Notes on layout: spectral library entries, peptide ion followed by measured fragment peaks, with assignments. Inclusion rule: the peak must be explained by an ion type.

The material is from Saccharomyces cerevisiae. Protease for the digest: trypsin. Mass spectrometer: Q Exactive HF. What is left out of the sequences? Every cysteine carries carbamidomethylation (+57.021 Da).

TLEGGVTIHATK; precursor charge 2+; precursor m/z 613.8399
1012.543 = 0.02 y10 / 883.497 = 0.06 y9 / 670.387 = 0.05 y6 / 569.339 = 0.04 y5 / 456.256 = 0.16 y4
438.247 = 0.04 y4-18 / 423.234 = 0.05 internal TIHA / 352.200 = 0.04 internal TIH / 322.187 = 0.02 internal IHA / 319.197 = 0.05 y3
315.167 = 0.02 internal GGVT / 310.151 = 0.04 internal HAT / 301.187 = 0.02 y3-18 / 258.145 = 0.02 internal GVT / 248.161 = 0.05 y2
244.093 = 0.02 internal EGG / 230.150 = 0.02 y2-18 / 215.139 = 0.21 b2 / 209.103 = 0.12 internal HA / 201.123 = 0.07 internal VT
197.128 = 0.06 b2-18 / 187.144 = 1.00 a2 / 181.109 = 0.02 internal HA-28 / 173.092 = 0.06 internal AT / 155.081 = 0.08 internal AT-18
147.113 = 0.15 y1 / 129.102 = 0.24 y1-18 / 110.072 = 0.27 immonium H / 86.097 = 0.20 immonium L/I
Match confidence: 99%

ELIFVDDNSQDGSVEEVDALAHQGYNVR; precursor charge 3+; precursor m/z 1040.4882
1958.933 = 0.07 y18 / 1844.901 = 0.15 y17 iso1 / 1843.890 = 0.08 y17 / 1600.771 = 0.23 y14 / 1471.731 = 0.20 y13
1342.689 = 0.32 y12 / 1243.619 = 0.40 y11 / 1226.582 = 0.05 y11-17 / 1128.587 = 0.69 y10 / 1057.550 = 0.23 y9
944.468 = 0.78 y8 / 922.448 = 0.06 y17^2+ / 873.431 = 0.66 y7 / 736.373 = 0.36 y6 / 719.350 = 0.06 y6-17
608.315 = 0.46 y5 / 485.277 = 0.05 b4-18 / 399.222 = 0.05 internal VDAL / 356.218 = 0.27 b3 / 345.103 = 0.05 internal DDN
338.207 = 0.18 b3-18 / 274.188 = 0.05 y2 / 261.159 = 0.23 internal IF / 247.144 = 0.15 internal FV / 243.134 = 1.00 b2
233.165 = 0.15 internal IF-28 / 229.119 = 0.08 internal VE / 225.123 = 0.22 b2-18 / 219.149 = 0.15 internal FV-28 / 215.139 = 0.73 a2
Match confidence: 99%

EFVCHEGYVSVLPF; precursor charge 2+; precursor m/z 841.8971
1289.560 = 0.04 b11-18 / 1190.494 = 0.17 b10-18 / 1121.466 = 0.03 b9 / 1022.403 = 0.23 b8 / 1004.392 = 0.06 b8-18
994.407 = 0.10 a8 / 859.340 = 0.12 b7 / 802.315 = 0.13 b6 / 784.308 = 0.04 b6-18 / 774.320 = 0.04 a6
673.273 = 0.06 b5 / 655.267 = 0.04 b5-18 / 645.276 = 0.03 b11-18^2+ / 526.206 = 0.03 internal VCHE / 427.138 = 0.03 internal CHE
298.096 = 0.04 internal CH / 277.117 = 0.03 b2 / 267.108 = 0.04 internal HE / 263.139 = 1.00 y2 / 249.123 = 0.04 a2
211.144 = 0.11 internal LP / 183.149 = 0.03 internal LP-28 / 136.075 = 0.12 immonium Y / 120.081 = 0.12 immonium F
Match confidence: 99%

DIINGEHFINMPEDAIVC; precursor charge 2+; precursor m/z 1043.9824
1625.721 = 0.04 b14 / 1285.610 = 0.32 b11 iso1 / 1284.607 = 0.27 b11 / 1267.580 = 0.09 b11-17 / 1257.622 = 0.03 a11 iso1
1256.610 = 0.03 a11 / 1153.565 = 0.46 b10 / 1136.540 = 0.12 b10-17 / 1125.569 = 0.04 a10 / 1039.524 = 0.27 b9
1011.521 = 0.07 a9 / 926.438 = 0.37 b8 / 908.426 = 0.07 b8-18 / 898.441 = 0.18 a8 / 779.367 = 0.26 b7
751.372 = 0.11 a7 / 642.309 = 0.03 b6 / 625.279 = 0.02 b6-17 / 526.252 = 0.11 internal PEDAI / 512.262 = 0.07 internal HFIN
473.169 = 0.07 internal MPED / 438.170 = 0.02 internal NGEH / 413.166 = 0.43 internal PEDA / 342.129 = 1.00 internal PED / 324.117 = 0.03 internal PED-18
300.155 = 0.03 internal DAI / 285.134 = 0.08 internal HF / 278.117 = 0.45 y2 / 227.102 = 0.17 internal PE / 213.160 = 0.02 internal IV
201.123 = 0.29 a2 / 199.108 = 0.10 internal PE-28 / 185.165 = 0.04 internal IV-28 / 179.048 = 0.85 y1
Match confidence: 99%

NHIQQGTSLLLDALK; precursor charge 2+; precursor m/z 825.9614
1092.580 = 0.03 b10 / 1030.615 = 0.03 y10 / 980.496 = 0.07 b9 iso1 / 979.493 = 0.07 b9 / 961.486 = 0.07 b9-18
866.411 = 0.03 b8 / 848.400 = 0.07 b8-18 / 672.430 = 0.05 y6 / 559.347 = 0.09 y5 / 493.251 = 0.07 b4
476.225 = 0.06 b4-17 / 446.263 = 0.09 y4 / 424.704 = 0.03 b8-18^2+ / 413.239 = 0.06 internal LLDA / 365.193 = 0.33 b3
348.167 = 0.10 b3-17 / 347.183 = 0.08 b3-18 / 342.202 = 0.03 internal LLD / 331.233 = 0.13 y3 / 300.155 = 0.07 internal LDA
260.197 = 0.12 y2 / 252.109 = 1.00 b2 / 251.150 = 0.05 internal HI / 235.083 = 0.69 b2-17 / 229.118 = 0.05 internal LD
224.114 = 0.08 a2 / 223.155 = 0.05 internal HI-28 / 201.123 = 0.11 internal SL / 186.087 = 0.07 internal QG / 173.128 = 0.07 internal SL-28
147.113 = 0.18 y1 / 129.102 = 0.14 y1-18
Match confidence: 99%